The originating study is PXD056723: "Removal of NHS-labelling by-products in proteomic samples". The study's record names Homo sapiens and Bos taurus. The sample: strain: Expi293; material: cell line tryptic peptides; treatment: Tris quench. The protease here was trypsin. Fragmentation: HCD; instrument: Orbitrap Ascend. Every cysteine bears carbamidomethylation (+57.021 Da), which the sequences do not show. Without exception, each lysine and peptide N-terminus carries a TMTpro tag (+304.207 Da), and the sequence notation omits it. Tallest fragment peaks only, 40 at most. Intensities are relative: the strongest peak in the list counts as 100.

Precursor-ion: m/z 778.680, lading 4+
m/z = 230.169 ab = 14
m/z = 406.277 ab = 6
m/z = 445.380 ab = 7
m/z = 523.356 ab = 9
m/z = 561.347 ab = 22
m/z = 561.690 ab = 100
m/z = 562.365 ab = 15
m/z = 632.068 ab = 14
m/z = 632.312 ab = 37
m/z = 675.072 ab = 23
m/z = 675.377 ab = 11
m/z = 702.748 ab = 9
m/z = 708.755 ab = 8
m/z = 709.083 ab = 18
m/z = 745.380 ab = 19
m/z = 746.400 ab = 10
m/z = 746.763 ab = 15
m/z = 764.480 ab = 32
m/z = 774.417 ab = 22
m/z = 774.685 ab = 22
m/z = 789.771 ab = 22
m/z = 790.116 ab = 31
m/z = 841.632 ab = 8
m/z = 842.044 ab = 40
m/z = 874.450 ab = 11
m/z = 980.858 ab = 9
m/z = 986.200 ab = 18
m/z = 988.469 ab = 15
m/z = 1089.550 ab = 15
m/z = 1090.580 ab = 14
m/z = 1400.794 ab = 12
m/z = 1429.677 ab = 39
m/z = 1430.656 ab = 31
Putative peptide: KKVWLDPNETNEIANANSR - high, 90%
Modified residues: only the fixed ones; Calculated monoisotopic mass: 3110.7294 Da; Matched intensity: 48%; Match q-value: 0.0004; Source protein: Large ribosomal subunit protein eL19 (RPL19, P84098); Protein positions: 20-38; Organism: Homo sapiens
Peaks accounted for: y6+ at 632.312 | y8+ at 874.450 | y9+ at 988.469 | y10+ at 1089.550 | y13+ at 1429.677 | b5+++ at 523.356 | b6++ at 842.044 | b6+++ at 561.690 | b8+++ at 632.068 | b9+++ at 675.072 | b10+++ at 708.755 | b11+++ at 746.763